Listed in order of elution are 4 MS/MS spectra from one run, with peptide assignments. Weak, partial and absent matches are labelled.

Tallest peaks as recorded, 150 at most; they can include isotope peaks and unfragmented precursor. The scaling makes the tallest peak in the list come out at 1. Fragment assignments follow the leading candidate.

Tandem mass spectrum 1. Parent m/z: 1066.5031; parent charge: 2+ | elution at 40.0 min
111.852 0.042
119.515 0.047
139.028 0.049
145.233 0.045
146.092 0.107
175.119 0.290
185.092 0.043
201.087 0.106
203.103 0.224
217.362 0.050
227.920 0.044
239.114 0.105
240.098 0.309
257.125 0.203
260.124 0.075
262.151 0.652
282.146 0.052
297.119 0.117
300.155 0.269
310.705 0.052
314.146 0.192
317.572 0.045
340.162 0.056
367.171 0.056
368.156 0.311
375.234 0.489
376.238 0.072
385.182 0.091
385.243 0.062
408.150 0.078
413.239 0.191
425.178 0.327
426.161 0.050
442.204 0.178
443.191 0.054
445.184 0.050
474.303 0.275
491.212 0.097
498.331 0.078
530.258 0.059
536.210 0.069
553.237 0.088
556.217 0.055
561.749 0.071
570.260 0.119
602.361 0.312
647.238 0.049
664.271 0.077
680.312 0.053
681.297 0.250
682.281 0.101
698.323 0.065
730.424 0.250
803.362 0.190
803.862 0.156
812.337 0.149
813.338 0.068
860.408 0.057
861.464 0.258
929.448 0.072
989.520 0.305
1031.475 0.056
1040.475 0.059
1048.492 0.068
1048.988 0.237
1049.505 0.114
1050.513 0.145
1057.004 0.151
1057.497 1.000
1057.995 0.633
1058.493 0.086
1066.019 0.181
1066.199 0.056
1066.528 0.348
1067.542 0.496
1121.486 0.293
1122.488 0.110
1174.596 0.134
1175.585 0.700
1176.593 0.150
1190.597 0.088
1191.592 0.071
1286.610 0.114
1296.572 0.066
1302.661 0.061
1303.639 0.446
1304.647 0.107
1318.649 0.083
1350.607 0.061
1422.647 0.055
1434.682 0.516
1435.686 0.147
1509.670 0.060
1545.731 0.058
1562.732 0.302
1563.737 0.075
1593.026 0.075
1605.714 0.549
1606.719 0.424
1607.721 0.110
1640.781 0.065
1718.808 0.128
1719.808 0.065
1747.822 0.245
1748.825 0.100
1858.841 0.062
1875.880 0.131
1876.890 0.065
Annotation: y1+ (175.119), y2+ (262.151), y3+ (375.234), y4+ (474.303), y5+ (602.361), y6+ (730.424), y7+ (861.464), y8+ (989.520), y10+ (1175.585), y11+ (1303.639), y12+ (1434.682), y13+ (1562.732), y15+ (1747.822), y16+ (1875.880), b2+ (257.125), b3+ (385.182), b4+ (442.204), b5+ (570.260), b6+ (698.323), y11-NH3+ (1286.610), y16-NH3+ (1858.841), b2-H2O+ (239.114), b2-NH3+ (240.098), b3-H2O+ (367.171), b3-NH3+ (368.156), b4-NH3+ (425.178), b5-NH3+ (553.237), b6-H2O+ (680.312), b6-NH3+ (681.297), b7-NH3+ (812.337), p-H2O++ (1057.497), QQG internal (314.146), QGQ(+0.98)Q internal (443.191), GQQM internal (445.184), y3+ 13C (376.238), b7-NH3+ 13C (813.338), p-H2O++ 13C (1057.995), p-H2O++ 13C2 (1058.493), y10+ 13C (1176.593), y11+ 13C (1304.647), y12+ 13C (1435.686), y13+ 13C (1563.737), y15+ 13C (1748.825), y16+ 13C (1876.890)
Likeliest peptide: QQQGQQMQGQ(+0.98)QMQQVISR
Confidence: 0.85
Could also be: QQQGQQMQ(+0.98)GQQMQQVISR, probability 0.10
The peaks do not settle the modification site.
Precursor error: +0.8 ppm | Backbone bonds with an ion: 15 of 17

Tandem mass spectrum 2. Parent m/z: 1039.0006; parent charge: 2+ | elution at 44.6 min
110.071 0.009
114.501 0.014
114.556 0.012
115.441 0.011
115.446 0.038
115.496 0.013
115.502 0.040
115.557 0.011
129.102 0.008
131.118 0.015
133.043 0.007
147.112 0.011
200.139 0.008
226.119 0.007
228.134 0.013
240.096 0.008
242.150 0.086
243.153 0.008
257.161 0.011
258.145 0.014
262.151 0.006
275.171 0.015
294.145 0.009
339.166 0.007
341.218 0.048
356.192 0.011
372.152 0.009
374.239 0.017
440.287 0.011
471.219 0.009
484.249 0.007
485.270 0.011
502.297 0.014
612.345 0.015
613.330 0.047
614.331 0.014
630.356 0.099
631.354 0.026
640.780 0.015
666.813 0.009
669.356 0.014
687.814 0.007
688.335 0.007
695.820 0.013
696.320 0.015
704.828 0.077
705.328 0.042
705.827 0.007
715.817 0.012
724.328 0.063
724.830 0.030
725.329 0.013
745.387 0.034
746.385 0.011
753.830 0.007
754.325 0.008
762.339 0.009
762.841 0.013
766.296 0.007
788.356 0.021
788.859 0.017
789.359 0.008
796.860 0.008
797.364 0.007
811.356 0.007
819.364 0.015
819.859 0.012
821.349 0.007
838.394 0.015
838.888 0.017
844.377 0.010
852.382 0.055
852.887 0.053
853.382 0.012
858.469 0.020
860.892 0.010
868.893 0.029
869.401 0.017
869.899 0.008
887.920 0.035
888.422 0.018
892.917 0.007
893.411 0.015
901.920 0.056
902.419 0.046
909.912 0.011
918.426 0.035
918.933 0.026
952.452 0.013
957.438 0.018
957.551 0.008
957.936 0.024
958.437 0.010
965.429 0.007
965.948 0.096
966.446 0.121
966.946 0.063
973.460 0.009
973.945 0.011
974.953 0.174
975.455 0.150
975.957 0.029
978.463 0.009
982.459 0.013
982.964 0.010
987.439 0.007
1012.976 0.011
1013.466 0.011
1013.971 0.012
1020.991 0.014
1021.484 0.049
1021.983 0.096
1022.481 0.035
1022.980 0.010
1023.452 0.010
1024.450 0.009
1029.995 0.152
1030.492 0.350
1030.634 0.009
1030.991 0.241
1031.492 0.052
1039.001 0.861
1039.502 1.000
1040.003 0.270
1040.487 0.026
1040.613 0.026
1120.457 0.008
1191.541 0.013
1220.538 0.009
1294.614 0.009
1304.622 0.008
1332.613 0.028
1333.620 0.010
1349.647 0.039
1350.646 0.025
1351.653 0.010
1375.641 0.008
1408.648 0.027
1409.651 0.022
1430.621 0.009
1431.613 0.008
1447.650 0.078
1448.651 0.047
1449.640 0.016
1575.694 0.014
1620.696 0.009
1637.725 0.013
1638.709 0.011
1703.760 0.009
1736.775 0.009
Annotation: none
Likeliest peptide: unidentified

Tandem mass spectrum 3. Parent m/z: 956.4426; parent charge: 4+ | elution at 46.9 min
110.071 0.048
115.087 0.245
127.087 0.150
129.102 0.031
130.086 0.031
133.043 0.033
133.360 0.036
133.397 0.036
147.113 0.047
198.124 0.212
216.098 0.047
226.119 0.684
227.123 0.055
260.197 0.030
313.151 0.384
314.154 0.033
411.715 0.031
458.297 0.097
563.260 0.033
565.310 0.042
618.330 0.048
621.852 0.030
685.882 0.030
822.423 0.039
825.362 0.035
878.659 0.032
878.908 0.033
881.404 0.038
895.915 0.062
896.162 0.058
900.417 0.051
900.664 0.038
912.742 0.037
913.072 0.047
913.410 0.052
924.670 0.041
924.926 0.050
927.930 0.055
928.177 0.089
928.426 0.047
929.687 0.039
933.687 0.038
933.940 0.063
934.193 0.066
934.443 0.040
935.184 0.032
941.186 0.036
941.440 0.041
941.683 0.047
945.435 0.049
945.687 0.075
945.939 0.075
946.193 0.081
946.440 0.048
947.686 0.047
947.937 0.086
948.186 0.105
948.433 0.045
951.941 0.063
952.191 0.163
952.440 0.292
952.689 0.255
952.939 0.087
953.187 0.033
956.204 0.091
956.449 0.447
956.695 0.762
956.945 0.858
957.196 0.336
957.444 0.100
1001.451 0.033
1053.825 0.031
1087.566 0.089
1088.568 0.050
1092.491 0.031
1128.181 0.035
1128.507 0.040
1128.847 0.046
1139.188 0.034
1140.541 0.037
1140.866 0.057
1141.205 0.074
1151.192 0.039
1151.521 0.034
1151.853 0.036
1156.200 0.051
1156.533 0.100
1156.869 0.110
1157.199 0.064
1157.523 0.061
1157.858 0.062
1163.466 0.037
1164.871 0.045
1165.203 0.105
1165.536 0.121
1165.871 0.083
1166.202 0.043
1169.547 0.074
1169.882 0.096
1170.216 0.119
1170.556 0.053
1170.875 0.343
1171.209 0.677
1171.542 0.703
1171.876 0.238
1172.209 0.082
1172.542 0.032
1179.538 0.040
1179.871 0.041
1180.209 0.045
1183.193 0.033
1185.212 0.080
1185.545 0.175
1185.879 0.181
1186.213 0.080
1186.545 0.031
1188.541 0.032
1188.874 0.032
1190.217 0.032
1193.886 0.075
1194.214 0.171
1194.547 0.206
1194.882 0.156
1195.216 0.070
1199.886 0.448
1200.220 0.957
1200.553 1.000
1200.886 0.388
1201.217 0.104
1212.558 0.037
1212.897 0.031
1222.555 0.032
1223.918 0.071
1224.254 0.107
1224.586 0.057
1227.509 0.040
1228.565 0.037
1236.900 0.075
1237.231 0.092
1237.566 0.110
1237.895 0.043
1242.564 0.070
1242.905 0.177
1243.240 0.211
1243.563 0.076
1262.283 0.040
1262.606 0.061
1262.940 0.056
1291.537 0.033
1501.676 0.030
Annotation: y1+ (147.113), y2+ (260.197), y4+ (458.297), y5+ (618.330), y9+ (1087.566), y14++ (881.404), y28+++ (1170.875), y29+++ (1199.886), y30+++ (1242.564), b2+ (226.119), b3+ (313.151), b7+ (822.423), b7++ (411.715), b10++ (565.310), b11++ (621.852), b12++ (685.882), b22+++ (912.742), y1-H2O+ (129.102), y1-NH3+ (130.086), a2+ (198.124), p-H2O++++ (951.941), p-NH3++++ (952.191), p++++ (956.449), QS internal (216.098), imm(H) (110.071), imm(C(cam)) (133.043), b2+ 13C (227.123), b3+ 13C (314.154), b22+++ 13C (913.072), b22+++ 13C2 (913.410), p-NH3++++ 13C (952.440), p-NH3++++ 13C2 (952.689), p-NH3++++ 13C3 (952.939), p++++ 13C (956.695), p++++ 13C2 (956.945), p++++ 13C3 (957.196), y9+ 13C (1088.568), y28+++ 13C (1171.209), y28+++ 13C2 (1171.542), y28+++ 13C3 (1171.876), y29+++ 13C (1200.220), y29+++ 13C2 (1200.553), y29+++ 13C3 (1200.886), y30+++ 13C (1242.905), y30+++ 13C2 (1243.240), y30+++ 13C3 (1243.563)
Likeliest peptide: PQSPQQRPPLLQQC(+57.02)C(+57.02)NELHQEEPLC(+57.02)VC(+57.02)PTLK with a calcium ion in place of two protons (+37.947 Da); the site is not settled
Confidence: 0.90
Could also be: none found

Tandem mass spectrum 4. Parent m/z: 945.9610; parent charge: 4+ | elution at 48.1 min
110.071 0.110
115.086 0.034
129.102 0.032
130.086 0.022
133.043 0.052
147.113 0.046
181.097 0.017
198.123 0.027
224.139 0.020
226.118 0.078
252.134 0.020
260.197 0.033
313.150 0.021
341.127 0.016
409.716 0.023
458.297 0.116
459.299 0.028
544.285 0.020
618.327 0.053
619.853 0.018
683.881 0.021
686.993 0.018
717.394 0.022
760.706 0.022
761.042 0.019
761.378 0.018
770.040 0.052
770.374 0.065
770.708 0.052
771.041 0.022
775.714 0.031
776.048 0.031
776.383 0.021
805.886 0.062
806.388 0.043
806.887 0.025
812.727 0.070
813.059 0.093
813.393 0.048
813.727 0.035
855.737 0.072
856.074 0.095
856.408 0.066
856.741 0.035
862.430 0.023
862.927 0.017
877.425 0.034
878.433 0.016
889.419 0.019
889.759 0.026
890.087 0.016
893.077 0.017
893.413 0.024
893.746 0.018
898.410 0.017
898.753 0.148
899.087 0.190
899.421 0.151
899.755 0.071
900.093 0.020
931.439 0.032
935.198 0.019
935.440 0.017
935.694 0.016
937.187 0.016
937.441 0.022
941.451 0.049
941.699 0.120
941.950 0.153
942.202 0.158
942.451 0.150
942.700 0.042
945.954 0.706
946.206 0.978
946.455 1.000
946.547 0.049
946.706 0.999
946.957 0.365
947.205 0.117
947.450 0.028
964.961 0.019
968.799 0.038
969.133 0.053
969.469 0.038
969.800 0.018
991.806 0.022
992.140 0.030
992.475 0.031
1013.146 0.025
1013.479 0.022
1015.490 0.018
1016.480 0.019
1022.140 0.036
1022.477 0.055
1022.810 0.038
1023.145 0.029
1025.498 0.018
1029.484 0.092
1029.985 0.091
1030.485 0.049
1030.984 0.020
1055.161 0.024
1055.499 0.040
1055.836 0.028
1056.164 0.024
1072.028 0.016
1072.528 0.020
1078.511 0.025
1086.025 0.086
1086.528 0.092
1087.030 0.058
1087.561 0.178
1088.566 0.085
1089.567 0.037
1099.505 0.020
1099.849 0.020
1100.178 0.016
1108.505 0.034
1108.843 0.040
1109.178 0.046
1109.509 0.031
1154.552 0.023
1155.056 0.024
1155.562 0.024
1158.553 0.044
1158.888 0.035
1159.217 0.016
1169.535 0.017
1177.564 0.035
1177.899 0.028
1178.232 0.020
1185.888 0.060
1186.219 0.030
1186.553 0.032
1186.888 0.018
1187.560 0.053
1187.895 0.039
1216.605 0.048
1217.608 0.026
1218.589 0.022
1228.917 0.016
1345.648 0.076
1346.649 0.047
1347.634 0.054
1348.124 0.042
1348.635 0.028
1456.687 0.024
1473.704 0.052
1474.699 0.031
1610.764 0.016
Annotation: none
Likeliest peptide: unknown

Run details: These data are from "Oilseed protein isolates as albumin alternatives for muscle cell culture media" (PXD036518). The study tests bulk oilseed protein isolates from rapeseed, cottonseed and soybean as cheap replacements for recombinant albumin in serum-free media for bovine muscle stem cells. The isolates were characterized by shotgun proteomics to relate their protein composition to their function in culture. Sample conditions: organism: Brassica napus; material: rapeseed protein isolate; extract: alkaline extraction, acid precipitation, soluble at pH 7.2, ultrafiltration 3 kDa. Digestion protease: trypsin. MS2 spectra: HCD, acquired on Orbitrap Exploris 480.